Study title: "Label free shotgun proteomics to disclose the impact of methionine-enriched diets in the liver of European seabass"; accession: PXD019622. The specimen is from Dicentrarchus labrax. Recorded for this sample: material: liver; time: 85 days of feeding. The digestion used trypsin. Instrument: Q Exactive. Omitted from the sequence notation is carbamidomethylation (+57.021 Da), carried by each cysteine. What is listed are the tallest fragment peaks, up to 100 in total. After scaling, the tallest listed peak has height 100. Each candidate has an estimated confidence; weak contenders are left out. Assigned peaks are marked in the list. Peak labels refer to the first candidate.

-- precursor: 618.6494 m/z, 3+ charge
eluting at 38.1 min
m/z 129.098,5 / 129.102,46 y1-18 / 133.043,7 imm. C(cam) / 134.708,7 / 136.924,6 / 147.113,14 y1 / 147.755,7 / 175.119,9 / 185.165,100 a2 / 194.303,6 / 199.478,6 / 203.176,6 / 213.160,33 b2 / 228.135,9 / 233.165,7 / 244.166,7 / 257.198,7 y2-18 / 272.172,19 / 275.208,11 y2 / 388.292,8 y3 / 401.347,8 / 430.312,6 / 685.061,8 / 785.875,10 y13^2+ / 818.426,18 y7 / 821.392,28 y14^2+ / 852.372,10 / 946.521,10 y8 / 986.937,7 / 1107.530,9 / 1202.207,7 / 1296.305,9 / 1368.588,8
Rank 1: VIASCFTEKGEEDLKK
Match confidence: 0.90
Competing matches: none
Mods: only the fixed ones | Elemental formula: C80H132N20O28S | Error: +1.2 ppm | Backbone bonds with an ion: 7 of 15 | Taxon: Dicentrarchus labrax | Measured neutral mass: 1852.926 Da